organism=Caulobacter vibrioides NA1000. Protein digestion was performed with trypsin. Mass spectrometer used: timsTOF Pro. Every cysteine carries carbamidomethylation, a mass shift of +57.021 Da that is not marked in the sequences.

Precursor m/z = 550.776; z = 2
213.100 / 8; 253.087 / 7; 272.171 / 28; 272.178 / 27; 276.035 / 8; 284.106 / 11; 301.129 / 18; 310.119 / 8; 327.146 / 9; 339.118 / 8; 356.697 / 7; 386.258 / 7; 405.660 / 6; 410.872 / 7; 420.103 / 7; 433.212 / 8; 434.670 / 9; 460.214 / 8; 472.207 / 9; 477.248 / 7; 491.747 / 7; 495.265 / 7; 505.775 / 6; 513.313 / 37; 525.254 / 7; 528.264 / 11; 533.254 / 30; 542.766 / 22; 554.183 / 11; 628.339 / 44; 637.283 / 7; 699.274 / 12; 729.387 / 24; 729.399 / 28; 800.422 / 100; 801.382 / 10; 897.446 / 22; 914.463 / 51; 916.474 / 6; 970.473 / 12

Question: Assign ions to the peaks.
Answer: 272.17 is y(2) | 301.13 is b(2) | 513.31 is y(4) | 628.34 is y(5) | 699.27 is b(6)-NH3 | 729.39 is y(6) | 800.42 is y(7) | 897.45 is y(8)-NH3 | 914.46 is y(8)

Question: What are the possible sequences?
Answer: WNATDQIPR (prob. 0.99)